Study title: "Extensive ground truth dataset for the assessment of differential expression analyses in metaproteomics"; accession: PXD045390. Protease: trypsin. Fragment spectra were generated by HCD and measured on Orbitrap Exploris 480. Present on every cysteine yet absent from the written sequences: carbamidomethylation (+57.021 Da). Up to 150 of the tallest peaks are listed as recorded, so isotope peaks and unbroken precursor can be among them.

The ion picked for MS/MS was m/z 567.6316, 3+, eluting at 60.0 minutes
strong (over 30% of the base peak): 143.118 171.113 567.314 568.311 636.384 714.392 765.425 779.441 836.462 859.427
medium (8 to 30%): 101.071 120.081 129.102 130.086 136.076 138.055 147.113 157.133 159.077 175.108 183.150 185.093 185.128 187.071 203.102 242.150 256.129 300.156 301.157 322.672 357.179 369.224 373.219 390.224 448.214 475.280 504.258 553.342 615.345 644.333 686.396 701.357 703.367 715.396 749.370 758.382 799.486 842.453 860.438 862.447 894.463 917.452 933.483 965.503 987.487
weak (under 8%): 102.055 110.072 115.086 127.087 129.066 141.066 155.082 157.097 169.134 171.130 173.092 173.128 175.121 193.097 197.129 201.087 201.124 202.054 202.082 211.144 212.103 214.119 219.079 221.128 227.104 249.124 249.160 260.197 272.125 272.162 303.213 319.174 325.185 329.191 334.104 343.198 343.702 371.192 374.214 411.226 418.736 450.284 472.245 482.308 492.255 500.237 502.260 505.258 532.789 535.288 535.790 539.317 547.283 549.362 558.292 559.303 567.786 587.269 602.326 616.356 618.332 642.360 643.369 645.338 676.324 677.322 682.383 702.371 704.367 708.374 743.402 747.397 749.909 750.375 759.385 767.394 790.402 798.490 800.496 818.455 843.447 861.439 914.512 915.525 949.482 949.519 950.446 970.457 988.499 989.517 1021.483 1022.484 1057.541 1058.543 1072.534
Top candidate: AREFPIQTGGPVESGR, probability 0.99
Modifications: none; Calculated monoisotopic mass: 1699.8642 Da; Observed mass: 1699.873 Da; Order taken from the database: A1-F4, P5-I6, S14-G15
Peak annotations: 175.121 is y1, 319.174 is y3, 448.214 is y4, 547.283 is y5, 644.333 is y6, 322.672 is y6++, 701.357 is y7, 758.382 is y8, 859.427 is y9, 987.487 is y10, 504.258 is b4, 714.392 is b6, 842.453 is b7, 1057.541 is b10, 970.457 is y10-NH3, 492.255 is b9-NH3++, 618.332 is b12-H2O++, 329.191 is a3, 686.396 is a6, 101.071 is immonium Q, 102.055 is immonium E, 120.081 is immonium F, 505.258 is b4 isotope, 645.338 is y6 isotope, 715.396 is b6 isotope, 759.385 is y8 isotope, 988.499 is y10 isotope, 1058.543 is b10 isotope
Probable co-eluting peptide: ADLAESVFRK [z=2] - 147.113 is y1, 187.071 is b2, 300.156 is b3, 303.213 is y2, 371.192 is b4, 450.284 is y3, 500.237 is b5, 587.269 is b6, 636.384 is y5, 765.425 is y6, 836.462 is y7